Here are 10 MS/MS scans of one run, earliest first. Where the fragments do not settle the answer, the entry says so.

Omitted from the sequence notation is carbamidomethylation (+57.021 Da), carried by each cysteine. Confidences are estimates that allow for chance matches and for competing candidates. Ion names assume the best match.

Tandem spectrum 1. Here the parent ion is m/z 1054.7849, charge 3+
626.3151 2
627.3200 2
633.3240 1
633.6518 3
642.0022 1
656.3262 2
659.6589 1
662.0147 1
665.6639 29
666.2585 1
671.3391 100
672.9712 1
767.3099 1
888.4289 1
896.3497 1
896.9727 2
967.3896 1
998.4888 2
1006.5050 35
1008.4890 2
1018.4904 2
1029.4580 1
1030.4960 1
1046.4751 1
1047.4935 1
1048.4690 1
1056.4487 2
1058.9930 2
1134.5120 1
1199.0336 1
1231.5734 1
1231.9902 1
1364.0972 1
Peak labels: 1134.51 y10, 1231.57 y11, 1364.10 y25(2+), 666.26 b7, 767.31 b8, 896.35 b9, 967.39 b10, 671.34 y12-H2O(2+), 1046.48 y19-NH3(2+)
Peptide: SSSSSTETEASSDESTETKPCTATPAETQR [about even]

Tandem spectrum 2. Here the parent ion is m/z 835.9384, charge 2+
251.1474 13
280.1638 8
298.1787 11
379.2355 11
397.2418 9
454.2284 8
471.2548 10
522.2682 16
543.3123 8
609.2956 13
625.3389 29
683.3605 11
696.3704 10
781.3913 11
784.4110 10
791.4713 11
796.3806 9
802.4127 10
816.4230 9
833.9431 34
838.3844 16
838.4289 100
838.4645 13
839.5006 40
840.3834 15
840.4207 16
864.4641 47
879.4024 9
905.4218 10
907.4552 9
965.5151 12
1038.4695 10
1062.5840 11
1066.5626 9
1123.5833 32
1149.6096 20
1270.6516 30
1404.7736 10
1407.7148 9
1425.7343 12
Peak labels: 965.52 y8, 1062.58 y9, 1149.61 y10, 1404.77 y13, 522.27 b5, 609.30 b6
Peptide: HEAALSPEFTTVQLK [highly likely]

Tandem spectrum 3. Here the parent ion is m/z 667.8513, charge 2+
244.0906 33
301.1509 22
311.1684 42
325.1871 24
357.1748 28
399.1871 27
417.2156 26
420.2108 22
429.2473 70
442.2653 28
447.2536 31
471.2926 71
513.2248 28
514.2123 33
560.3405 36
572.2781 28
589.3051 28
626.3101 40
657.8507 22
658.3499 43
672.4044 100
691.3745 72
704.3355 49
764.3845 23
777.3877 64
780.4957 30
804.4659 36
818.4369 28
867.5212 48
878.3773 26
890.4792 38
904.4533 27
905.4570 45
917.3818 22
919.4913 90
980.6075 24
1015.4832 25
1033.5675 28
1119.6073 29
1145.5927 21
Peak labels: 560.34 y5, 691.37 y6, 804.47 y7, 919.49 y8, 1119.61 y10, 442.27 y4-NH3, 399.19 b4-NH3, 513.22 b5-H2O, 514.21 b5-NH3, 626.31 b6-H2O, 301.15 TQA internal
Peptide: QSSLDLMTQALK [highly likely]

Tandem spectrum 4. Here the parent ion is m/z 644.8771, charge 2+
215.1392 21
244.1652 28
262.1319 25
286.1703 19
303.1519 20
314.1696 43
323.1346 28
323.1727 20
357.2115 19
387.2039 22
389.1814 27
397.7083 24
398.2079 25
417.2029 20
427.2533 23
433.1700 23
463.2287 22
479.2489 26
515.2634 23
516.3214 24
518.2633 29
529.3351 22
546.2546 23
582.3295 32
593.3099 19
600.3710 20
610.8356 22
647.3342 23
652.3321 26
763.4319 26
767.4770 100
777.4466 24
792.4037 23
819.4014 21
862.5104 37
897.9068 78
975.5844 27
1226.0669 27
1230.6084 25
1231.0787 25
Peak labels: 244.17 y2, 529.34 y5, 600.37 y6, 763.43 y7, 862.51 y8, 975.58 y9, 314.17 b3, 427.25 b4, 357.21 AATL internal
Peptide: AIEIVYAATLPK [almost certain]

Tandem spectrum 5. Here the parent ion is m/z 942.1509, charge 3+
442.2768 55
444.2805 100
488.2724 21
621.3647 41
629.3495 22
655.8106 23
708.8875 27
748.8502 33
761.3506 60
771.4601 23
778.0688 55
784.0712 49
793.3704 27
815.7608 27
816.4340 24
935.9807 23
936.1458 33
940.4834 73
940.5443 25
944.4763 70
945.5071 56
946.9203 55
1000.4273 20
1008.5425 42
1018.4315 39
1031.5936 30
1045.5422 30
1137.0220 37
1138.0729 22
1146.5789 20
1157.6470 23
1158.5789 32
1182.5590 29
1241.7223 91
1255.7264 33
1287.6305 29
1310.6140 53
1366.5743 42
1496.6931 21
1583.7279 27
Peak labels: 1031.59 y9, 1241.72 y11, 621.36 y11(2+), 1182.56 b9, 1310.61 b10, 655.81 b10(2+), 1496.69 b11, 748.85 b11(2+), 1583.73 b12, 936.15 prec-H2O(3+)
Peptide: RPYWTESYVQWSPLGTYLVTLHK [about even]

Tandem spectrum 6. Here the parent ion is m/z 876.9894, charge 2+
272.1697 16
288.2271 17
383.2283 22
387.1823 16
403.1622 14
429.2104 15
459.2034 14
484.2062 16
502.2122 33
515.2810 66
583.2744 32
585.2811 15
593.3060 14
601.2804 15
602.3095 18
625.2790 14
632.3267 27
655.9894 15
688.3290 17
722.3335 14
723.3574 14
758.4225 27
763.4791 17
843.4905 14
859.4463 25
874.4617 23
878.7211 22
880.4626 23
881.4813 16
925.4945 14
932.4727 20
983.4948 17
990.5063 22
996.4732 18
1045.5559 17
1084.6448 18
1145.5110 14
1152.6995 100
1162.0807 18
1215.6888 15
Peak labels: 843.49 y9, 1152.70 y12, 387.18 b4, 502.21 b5, 601.28 b6, 484.21 b5-H2O, 583.27 b6-H2O
Peptide: DSLADVPVLALTATAAPK [about even]

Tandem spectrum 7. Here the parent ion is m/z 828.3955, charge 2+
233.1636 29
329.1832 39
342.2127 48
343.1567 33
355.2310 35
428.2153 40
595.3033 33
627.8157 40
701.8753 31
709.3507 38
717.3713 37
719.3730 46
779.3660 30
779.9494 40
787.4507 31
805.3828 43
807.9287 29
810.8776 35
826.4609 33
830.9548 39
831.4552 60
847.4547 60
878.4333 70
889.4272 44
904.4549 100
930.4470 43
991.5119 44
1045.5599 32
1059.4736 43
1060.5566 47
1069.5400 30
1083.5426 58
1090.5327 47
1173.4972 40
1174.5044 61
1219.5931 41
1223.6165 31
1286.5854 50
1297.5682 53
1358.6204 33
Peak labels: 595.30 y4, 709.35 y5, 1173.50 y9, 1286.59 y10
Peptide: GLGAALDSFDNLFCR [highly likely]

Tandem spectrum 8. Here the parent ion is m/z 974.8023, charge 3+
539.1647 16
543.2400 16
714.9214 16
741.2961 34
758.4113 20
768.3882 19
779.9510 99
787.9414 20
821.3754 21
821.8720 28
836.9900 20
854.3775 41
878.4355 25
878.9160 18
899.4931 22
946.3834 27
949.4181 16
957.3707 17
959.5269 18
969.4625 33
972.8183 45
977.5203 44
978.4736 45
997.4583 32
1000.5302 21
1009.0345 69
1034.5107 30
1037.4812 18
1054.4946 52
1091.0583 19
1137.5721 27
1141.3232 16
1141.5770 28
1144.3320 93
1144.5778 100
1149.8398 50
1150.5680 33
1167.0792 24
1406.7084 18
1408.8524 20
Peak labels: 741.30 y5, 854.38 y6, 1054.49 y8, 821.87 b16(2+), 978.47 b19(2+), 1037.48 y8-NH3, 1150.57 y9-NH3, 1144.58 y20-H2O(2+), 969.46 b19-H2O(2+)
Peptide: GDCGVKPEQVEVSDAALLSLIENYCR [about even]

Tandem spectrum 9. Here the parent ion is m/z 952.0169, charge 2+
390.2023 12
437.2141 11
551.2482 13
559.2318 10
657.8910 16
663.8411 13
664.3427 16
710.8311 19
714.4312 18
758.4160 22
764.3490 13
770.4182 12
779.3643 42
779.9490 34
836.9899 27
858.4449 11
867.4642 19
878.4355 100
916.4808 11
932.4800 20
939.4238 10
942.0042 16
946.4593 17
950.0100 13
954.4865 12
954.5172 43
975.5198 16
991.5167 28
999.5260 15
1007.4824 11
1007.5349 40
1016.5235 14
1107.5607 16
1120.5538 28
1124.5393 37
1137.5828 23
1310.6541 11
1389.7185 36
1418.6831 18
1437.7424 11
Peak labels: 1124.54 y11, 1310.65 y13, 932.48 y9-CH4SO, 858.44 y17-NH3(2+)
Peptide: GIPLVLSVGALDM[Oxidation]VNFGGK [about even]

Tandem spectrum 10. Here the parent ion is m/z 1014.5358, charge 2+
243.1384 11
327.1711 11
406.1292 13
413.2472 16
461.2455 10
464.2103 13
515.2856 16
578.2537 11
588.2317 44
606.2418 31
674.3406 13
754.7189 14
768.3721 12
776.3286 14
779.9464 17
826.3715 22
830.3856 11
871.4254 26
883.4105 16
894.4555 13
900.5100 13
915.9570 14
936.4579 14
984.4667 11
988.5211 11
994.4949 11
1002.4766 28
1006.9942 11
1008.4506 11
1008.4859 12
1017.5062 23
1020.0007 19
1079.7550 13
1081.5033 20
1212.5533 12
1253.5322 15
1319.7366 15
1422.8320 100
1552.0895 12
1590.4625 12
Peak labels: 674.34 y6, 900.51 y8, 1422.83 y13, 406.13 b3, 606.24 b5, 588.23 b5-H2O
Peptide: M[Oxidation]EESIPQVVVLLEAAVER [about even]

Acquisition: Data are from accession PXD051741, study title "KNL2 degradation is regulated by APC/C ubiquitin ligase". Sample from Arabidopsis thaliana. The sample: extract: IgG bead affinity purification, in-gel tryptic digest. Enzyme: trypsin. The spectra were recorded on maXis.